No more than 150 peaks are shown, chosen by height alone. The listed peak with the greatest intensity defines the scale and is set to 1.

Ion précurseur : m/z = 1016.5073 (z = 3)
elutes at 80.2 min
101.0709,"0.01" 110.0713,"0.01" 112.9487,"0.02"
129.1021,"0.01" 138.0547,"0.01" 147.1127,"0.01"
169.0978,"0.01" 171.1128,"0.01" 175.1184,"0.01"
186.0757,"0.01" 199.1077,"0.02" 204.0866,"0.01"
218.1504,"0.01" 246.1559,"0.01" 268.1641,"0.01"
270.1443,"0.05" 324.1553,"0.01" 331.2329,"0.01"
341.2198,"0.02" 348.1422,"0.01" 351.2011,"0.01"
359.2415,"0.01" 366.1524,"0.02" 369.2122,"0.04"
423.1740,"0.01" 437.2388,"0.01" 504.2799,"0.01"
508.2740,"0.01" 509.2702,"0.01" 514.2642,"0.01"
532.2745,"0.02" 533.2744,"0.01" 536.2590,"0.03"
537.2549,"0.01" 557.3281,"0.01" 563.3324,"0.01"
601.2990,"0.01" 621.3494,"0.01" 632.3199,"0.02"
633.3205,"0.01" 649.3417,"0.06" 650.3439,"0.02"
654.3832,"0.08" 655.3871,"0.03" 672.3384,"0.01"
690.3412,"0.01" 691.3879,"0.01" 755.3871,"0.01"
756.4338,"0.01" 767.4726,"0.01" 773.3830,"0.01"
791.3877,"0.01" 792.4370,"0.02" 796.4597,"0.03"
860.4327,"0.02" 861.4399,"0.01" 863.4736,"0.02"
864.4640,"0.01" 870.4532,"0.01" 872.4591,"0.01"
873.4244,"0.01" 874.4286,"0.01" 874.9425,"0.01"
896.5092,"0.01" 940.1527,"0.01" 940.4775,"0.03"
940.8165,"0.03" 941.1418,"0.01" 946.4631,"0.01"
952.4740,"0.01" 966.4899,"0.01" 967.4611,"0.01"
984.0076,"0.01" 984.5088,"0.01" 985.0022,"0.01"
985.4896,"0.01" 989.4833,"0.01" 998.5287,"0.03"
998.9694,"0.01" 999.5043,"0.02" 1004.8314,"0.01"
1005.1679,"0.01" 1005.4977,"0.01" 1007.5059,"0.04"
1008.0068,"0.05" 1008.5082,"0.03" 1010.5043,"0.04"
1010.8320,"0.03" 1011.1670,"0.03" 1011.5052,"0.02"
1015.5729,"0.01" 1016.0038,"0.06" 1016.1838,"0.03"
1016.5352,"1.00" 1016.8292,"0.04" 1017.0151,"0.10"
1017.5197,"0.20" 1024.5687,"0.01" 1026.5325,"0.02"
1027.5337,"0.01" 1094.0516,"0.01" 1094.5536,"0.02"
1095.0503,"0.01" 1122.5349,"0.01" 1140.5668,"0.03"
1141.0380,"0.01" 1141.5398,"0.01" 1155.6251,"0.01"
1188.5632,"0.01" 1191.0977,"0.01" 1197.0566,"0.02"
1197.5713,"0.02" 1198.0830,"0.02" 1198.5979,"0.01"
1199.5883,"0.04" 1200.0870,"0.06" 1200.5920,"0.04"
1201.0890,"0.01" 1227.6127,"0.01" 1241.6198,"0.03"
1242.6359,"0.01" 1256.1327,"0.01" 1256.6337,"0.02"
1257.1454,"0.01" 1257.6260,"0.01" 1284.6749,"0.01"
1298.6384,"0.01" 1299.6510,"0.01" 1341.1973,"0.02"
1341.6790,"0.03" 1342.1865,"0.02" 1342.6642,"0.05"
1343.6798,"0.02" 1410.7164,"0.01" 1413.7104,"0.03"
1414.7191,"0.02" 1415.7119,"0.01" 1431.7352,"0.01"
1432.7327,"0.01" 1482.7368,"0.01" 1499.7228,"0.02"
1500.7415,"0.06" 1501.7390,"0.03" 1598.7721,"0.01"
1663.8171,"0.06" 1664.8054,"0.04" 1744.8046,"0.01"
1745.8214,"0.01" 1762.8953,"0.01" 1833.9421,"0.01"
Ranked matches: {"NNHGLLPNPNNNTSKFEMQELPPEIAK at M+1": "90%"}
Modified residues: none; Formula: C132H208N38O43S; Theoretical neutral mass: 3045.4978 Da; Share of listed intensity explained: 26%
Peak labels:
y6 654.3832
b6 649.3417
y21++ M+1 1200.0870
y21++ 1199.5883
parent-NH3+++ 1010.5043
y21++ M+2 1200.5920
parent-NH3+++ M+1 1010.8320
y12-H2O 1413.7104
y6 M+1 655.3871
parent-NH3+++ M+2 1011.1670
b9-NH3 940.4775
b5 536.2590
b6 M+1 650.3439
y24++ 1341.1973
y12-H2O M+1 1414.7191
parent-NH3+++ M+3 1011.5052
b3 366.1524
y19++ M+1 1094.5536
b6-NH3 632.3199
b21++ 1197.0566
y22++ M+1 1256.6337
b8 860.4327
immonium H 110.0713
y7 767.4726
y22++ M+2 1257.1454
internal PPEIA 508.2740
y1 147.1127
y19++ 1094.0516
y12 1431.7352
internal PPE 324.1553
y21++ M+3 1201.0890
y1-H2O 129.1021
y22++ 1256.1327
b21-NH3++ 1188.5632
y12 M+1 1432.7327
b17++ 946.4631
b3-H2O 348.1422
y19++ M+2 1095.0503
b4 423.1740
y5 557.3281
y12-H2O M+2 1415.7119
y2 218.1504
internal ELPP 437.2388
b16 1762.8953
b8 M+1 861.4399
y11 1284.6749
y8 896.5092
y3 331.2329
y10 1155.6251
b15-NH3 1598.7721
y9 1024.5687
y21-NH3++ 1191.0977
y9-NH3++ 504.2799
immonium Q 101.0709
a6 621.3494
b16-NH3++ 873.4244
b6-NH3 M+1 633.3205

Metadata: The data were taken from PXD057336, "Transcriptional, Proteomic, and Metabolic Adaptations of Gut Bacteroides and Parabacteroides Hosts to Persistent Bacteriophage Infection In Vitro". The digesting enzyme was trypsin. MS instrument: Orbitrap Exploris 480 | fragmentation: HCD.